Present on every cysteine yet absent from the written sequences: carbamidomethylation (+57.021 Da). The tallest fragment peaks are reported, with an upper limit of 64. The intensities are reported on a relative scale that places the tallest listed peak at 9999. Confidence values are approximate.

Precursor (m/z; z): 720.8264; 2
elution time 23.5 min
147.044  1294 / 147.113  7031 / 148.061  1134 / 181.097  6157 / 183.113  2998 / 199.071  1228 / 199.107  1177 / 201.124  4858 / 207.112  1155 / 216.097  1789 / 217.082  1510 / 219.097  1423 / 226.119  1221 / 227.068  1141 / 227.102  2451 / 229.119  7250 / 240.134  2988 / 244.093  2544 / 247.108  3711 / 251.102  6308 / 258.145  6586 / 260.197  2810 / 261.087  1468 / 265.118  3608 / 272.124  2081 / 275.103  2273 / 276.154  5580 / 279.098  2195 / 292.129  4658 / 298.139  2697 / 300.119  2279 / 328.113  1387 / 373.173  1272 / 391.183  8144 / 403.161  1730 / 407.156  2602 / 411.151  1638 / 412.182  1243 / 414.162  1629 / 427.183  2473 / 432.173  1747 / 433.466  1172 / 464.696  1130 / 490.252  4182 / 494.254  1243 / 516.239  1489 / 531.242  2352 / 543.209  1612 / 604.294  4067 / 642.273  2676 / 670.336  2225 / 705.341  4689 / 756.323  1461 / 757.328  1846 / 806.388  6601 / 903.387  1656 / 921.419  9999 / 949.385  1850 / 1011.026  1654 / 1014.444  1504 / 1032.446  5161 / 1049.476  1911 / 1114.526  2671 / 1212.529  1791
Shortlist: {"IDYQDTTNVDEK": 0.99}
Molecular formula: C60H93N15O26
Calculated monoisotopic mass: 1439.6416 Da
Precursor error: -2.3 ppm
Taxon: Madurella mycetomatis
Neutral mass: 1439.638 Da
Specificity: one end was not made by the enzyme
Residues the ladder does not order: I1-D2
Matched peaks:
m/z 147.113: y1
m/z 199.071: int DT-H2O
m/z 201.124: a2
m/z 216.097: int TN
m/z 217.082: int DT
m/z 229.119: b2
m/z 244.093: int QD
m/z 251.102: int DY-CO
m/z 258.145: y2-H2O
m/z 276.154: y2
m/z 279.098: int DY
m/z 292.129: int YQ
m/z 373.173: y3-H2O
m/z 391.183: y3
m/z 407.156: int DYQ
m/z 432.173: int DTTN
m/z 490.252: y4
m/z 516.239: y9-H2O++
m/z 604.294: y5
m/z 705.341: y6
m/z 806.388: y7
m/z 921.419: y8
m/z 1049.476: y9
m/z 1212.529: y10

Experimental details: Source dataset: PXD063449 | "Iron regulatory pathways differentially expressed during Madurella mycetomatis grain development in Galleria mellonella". Organism: Madurella mycetomatis. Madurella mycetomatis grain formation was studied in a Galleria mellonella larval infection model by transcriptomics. The sample: strain: MM55; material: mycelia; treatment: iron limitation; time: 7 days; medium: iron-deplete yeast nitrogen base with glucose and glutamine, pH 6.5; extract: SDS lysate, FASP tryptic digest. Cleaved with trypsin. The spectra come from Q Exactive, and fragmentation was by HCD.